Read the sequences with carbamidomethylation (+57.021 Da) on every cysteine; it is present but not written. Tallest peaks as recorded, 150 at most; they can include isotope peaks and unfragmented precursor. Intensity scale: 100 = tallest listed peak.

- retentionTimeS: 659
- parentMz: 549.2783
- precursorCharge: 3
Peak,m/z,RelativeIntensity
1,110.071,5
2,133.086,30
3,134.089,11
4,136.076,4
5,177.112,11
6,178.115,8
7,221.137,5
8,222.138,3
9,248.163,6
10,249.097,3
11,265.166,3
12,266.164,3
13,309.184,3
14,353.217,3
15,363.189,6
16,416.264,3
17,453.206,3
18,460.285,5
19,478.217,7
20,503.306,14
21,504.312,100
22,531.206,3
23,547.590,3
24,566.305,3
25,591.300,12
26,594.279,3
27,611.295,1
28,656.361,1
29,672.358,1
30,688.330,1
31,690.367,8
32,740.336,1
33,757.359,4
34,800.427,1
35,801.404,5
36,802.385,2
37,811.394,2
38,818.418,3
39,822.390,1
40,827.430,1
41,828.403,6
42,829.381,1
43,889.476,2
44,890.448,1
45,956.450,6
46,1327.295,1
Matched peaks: 248.163 [y2]; 363.189 [y3]; 478.217 [y4]; 591.300 [y5]; 690.367 [y6]; 818.418 [y7]; 889.476 [y8]; 757.359 [b6]; 828.403 [b7]; 956.450 [b8]; 672.358 [y6-18]; 800.427 [y7-18]; 801.404 [y7-17]; 740.336 [b6-17]; 110.071 [imm(H)]; 136.076 [imm(Y)]
Potential peptides:
* TNQHLYAQVIDDTK | 99%
PTMs: none | Intensity explained: 25% | Bonds covered: 7 of 13 | Residues whose order the peaks leave open: T1-Y6, T13-K14

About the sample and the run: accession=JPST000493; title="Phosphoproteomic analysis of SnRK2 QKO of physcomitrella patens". The study looks for phosphoproteins that act downstream of SnRK2 protein kinases in abscisic acid (ABA) signalling in the moss Physcomitrella patens. Phosphoproteomes of a SnRK2 quadruple knockout mutant were measured by label-free LC-MS/MS, presumably alongside wild type. Experimental condition: organism: Physcomitrella patens. The proteins had been digested by trypsin. For these measurements the instrument was TripleTOF 5600.